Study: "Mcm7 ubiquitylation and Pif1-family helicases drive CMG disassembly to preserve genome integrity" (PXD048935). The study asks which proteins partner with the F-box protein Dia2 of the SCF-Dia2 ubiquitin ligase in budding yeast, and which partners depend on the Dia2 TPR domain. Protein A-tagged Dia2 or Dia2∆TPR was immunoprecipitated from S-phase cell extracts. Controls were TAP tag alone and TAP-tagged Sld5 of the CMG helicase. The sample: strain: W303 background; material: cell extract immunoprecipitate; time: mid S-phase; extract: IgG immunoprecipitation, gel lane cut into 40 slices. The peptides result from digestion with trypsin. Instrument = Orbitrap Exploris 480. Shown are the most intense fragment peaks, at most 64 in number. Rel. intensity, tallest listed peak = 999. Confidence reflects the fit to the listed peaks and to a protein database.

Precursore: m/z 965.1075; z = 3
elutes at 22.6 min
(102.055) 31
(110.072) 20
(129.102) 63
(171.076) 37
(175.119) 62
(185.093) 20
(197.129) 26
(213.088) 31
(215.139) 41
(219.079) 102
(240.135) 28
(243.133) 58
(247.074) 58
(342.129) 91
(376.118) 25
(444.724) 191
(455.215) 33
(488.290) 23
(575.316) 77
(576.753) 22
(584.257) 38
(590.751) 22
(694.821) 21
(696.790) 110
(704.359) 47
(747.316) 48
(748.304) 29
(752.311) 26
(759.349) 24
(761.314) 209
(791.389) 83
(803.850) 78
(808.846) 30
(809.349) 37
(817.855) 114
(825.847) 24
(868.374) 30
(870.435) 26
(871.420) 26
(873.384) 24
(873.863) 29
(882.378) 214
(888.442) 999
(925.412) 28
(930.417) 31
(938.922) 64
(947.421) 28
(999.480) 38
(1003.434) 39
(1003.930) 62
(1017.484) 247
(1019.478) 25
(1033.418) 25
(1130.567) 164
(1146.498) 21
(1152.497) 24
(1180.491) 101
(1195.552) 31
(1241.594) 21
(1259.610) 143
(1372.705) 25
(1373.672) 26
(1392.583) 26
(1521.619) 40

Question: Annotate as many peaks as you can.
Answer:
ion	m/z
y8	888.44
y9	1017.48
b14²⁺	882.38
b12²⁺	761.31
y8²⁺	444.72
y10	1130.57
y11	1259.61
b13²⁺	817.86
b11²⁺	696.79
a2	219.08
b9	1180.49
internal-PDE	342.13
y7	791.39
y5	575.32
b15²⁺	938.92
y1	175.12
b16²⁺ 13C	1003.93
b2	247.07
internal-EI	243.13
y6	704.36
internal-EI-CO	215.14
b12	1521.62
b16²⁺	1003.43
internal-PDEIE	584.26
y9-H2O	999.48
b13-NH3²⁺	809.35
internal-PDEI	455.22
imm(E)	102.06
y20²⁺	1195.55
internal-PD	213.09
b13-H2O²⁺	808.85
b14-NH3²⁺	873.86
y8-NH3	871.42
b12-H2O²⁺	752.31
b11	1392.58
y8-H2O	870.44
b3	376.12
b8	1033.42
y12	1372.71
a9	1152.50
y4	488.29
b9²⁺	590.75
y11-H2O	1241.59
internal-PS	185.09

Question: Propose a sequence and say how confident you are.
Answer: DMEKEDREFPDEIELEPSESAIER
Confidence: high
Also possible: -